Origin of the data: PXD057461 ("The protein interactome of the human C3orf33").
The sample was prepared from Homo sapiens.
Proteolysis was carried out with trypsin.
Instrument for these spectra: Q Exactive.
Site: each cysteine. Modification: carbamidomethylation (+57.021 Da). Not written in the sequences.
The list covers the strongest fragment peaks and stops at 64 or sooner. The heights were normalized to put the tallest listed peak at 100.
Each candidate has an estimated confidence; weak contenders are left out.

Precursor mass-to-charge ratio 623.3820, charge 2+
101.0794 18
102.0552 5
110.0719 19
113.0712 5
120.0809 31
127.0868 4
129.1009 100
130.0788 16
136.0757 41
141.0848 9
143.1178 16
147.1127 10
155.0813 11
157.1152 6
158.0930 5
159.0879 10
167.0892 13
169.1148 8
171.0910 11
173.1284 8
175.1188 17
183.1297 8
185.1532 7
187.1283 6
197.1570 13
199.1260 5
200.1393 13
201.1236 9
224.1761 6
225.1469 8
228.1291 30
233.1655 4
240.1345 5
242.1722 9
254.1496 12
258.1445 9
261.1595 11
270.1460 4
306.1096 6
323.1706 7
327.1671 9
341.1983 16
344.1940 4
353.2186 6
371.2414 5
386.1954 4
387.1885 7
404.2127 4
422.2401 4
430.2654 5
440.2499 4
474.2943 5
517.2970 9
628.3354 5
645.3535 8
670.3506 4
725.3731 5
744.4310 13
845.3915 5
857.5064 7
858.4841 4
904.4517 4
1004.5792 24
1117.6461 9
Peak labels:
mz,ion
147.11,y(1)+
404.21,y(3)+
517.30,y(4)+
645.35,y(5)+
744.43,y(6)+
857.51,y(7)+
1004.58,y(8)+
1117.65,y(9)+
129.10,y(1)-H2O+
258.14,y(2)-H2O+
387.19,y(3)-NH3+
628.34,y(5)-NH3+
224.18,b(2)-H2O+
371.24,b(3)-H2O+
102.06,immonium E
120.08,immonium F
Best match: KLFLVQLQEK 99%
Modifications: none | Chemical formula: C59H100N14O15 | Calculated monoisotopic mass: 1244.7493 Da | Explained intensity: 36% | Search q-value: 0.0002 | From protein: Cleavage and polyadenylation specificity factor subunit 5 (NUDT21, O43809) | Position in protein: 173-182 | Taxon: Homo sapiens | Order not fixed by the main ion series: Q8-E9